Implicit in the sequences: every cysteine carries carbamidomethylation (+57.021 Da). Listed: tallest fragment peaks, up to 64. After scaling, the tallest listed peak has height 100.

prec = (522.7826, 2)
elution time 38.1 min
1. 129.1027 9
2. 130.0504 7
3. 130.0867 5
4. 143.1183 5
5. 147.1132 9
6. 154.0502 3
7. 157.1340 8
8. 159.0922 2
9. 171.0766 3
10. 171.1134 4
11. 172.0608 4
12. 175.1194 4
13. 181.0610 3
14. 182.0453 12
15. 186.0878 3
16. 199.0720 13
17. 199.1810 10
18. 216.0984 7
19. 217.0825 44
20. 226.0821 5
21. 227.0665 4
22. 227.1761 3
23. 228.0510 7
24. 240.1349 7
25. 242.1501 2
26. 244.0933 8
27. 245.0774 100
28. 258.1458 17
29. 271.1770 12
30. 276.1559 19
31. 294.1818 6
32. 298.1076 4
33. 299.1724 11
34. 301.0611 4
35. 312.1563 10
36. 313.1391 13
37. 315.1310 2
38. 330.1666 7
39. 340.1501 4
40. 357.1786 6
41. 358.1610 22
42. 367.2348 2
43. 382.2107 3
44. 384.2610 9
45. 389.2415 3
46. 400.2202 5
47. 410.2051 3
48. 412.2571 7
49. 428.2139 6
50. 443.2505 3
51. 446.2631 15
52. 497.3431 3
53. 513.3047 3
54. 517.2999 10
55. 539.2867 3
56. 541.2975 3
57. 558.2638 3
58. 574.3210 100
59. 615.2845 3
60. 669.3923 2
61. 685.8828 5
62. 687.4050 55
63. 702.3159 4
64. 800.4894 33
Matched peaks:
y1 +K: 147.1132
y2 +E: 276.1559
y3 +I: 389.2415
y4 +G: 446.2631
y5 +A: 517.2999
y6 +G: 574.3210
y7 +L: 687.4050
y8 +L: 800.4894
b2 +N[+0.9840]E: 245.0774
b3 +L: 358.1610
y1-H2O: 129.1027
y1-NH3: 130.0867
y2-H2O: 258.1458
y7-H2O: 669.3923
b2-H2O: 227.0665
b2-NH3: 228.0510
b3-H2O: 340.1501
a2: 217.0825
a3: 330.1666
int(LG-CO): 143.1183
int(LG): 171.1134
int(GAG): 186.0878
int(LL-CO): 199.1810
int(LL): 227.1761
int(LGA): 242.1501
int(LGAG): 299.1724
Possible peptides:
#1 N[+0.9840]ELLGAGIEK (99%)
Modified residues: deamidation on N1 | Error: +0.7 ppm | Backbone bonds with an ion: 8 of 9 | Species: Homo sapiens | Precursor neutral mass: 1043.551 Da | Residues the ladder does not order: N1-E2

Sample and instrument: Organism of origin: Homo sapiens. Digestion: trypsin. Fragmentation = HCD.